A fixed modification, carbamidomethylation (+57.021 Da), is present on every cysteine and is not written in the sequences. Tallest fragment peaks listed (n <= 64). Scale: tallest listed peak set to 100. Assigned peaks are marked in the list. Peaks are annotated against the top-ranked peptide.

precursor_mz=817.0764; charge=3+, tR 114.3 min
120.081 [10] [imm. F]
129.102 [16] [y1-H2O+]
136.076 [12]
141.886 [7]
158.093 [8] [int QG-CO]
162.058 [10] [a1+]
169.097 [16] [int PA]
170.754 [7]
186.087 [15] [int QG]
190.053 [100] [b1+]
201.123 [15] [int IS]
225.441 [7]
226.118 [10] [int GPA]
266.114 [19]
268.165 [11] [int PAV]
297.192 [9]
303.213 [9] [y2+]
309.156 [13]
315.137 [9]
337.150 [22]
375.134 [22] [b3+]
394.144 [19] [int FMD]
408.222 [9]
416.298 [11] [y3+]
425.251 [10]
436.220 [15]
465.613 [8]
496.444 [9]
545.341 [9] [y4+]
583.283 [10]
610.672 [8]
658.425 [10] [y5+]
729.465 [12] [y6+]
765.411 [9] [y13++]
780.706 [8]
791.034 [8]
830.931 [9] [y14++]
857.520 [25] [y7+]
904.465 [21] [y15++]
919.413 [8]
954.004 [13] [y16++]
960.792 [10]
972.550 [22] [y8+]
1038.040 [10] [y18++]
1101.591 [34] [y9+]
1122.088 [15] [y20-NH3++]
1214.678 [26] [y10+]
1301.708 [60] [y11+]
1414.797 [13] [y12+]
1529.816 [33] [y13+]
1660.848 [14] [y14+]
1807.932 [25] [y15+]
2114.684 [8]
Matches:
* (ac)-M(ox)QGPAVFMDISLEDQALELRK | 0.99
Precursor mass error: +1.8 ppm | Matched intensity: 74% | Protein match: Eukaryotic translation initiation factor 3 subunit M (LOC113508254, A0A7E5X1G5) | Protein positions: 1-21 | Protein's organism: Trichoplusia ni

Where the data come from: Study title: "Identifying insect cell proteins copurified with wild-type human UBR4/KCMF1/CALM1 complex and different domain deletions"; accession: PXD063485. Species sampled: Trichoplusia ni. Sample details: strain: High Five cells; material: purified recombinant human UBR4/KCMF1/CALM1 complex with copurified insect proteins; extract: HisTrap affinity and size-exclusion purification. Cleavage enzyme: trypsin. MS/MS on Orbitrap Exploris 480, fragmentation by HCD.